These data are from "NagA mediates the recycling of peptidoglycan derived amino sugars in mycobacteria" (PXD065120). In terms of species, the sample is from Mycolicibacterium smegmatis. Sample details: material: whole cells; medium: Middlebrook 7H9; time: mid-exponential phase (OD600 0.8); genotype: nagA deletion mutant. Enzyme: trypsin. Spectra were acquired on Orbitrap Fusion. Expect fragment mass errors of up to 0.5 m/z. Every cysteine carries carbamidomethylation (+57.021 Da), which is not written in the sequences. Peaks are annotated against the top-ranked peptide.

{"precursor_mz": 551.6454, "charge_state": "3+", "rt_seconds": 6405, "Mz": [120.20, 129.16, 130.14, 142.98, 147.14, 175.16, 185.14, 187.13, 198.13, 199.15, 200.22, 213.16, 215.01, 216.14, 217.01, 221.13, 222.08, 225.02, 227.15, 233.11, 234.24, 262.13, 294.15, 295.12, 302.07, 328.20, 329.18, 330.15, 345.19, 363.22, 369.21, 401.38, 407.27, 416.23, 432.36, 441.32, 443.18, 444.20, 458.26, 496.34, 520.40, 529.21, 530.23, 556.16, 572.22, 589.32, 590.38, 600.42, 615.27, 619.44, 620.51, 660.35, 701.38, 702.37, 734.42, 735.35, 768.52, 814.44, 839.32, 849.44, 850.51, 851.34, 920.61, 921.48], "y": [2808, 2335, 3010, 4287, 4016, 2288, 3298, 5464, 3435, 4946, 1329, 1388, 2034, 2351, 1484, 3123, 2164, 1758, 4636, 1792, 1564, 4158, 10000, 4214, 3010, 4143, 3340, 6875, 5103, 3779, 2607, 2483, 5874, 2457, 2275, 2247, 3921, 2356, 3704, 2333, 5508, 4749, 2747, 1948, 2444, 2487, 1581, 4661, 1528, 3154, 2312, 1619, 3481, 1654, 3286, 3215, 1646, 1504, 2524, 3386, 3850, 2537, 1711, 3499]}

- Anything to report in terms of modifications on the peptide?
  None.

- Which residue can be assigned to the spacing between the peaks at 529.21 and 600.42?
  The distance between the peaks is 71.21, which fits the residue mass of alanine (A), 71.04.

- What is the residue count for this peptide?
  Residues: 15.

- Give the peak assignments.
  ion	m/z
a2	199.15
y4	529.21
y5	600.42
b2	227.15
a3	328.20
y8 2+	443.18
y6	701.38
b12 2+	619.44
b8	839.32
y3	416.23
y1	175.16
y6 isotope	702.37
b7	768.52
y7	814.44

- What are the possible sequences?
  LLEDPEAAITALLQR, 0.99

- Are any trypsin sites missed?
  None present.